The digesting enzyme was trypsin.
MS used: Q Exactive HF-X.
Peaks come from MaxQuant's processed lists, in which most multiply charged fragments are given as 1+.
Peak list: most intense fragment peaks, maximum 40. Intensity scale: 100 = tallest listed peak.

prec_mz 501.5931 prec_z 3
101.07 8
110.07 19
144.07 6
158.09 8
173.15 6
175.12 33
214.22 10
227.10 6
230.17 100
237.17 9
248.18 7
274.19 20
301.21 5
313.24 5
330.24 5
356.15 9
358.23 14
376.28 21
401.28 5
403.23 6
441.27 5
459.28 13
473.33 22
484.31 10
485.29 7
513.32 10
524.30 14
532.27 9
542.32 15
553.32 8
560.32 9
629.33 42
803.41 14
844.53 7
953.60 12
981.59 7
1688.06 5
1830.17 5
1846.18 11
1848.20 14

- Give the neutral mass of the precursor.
  Result 1501.757 Da; calc: (m/z − 1.00728) × 3.

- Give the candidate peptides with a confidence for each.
  [TMT6plex]-QTTQDAPEEVR, 99%

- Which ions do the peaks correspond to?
  175.12 y_1+, 274.19 y_2+, 403.23 y_3+, 532.27 y_4+, 629.33 y_5+, 358.23 b_1+, 459.28 b_2+, 560.32 b_3+, 803.41 b_5+, 158.09 y_1-NH3+, 441.27 b_2-H2O+, 542.32 b_3-H2O+, 330.24 a_1+, 356.15 int. PEE, 101.07 Imm-Q, 230.17 cleaved tag

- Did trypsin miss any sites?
  There are none.

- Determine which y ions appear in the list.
  y1, y2, y3, y4 and y5.

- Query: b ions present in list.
  b1, b2, b3 and b5.

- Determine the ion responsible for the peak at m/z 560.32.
  m/z 560.32 is labelled b_3+, which refers to the first 3 residues (QTT), charge 1+.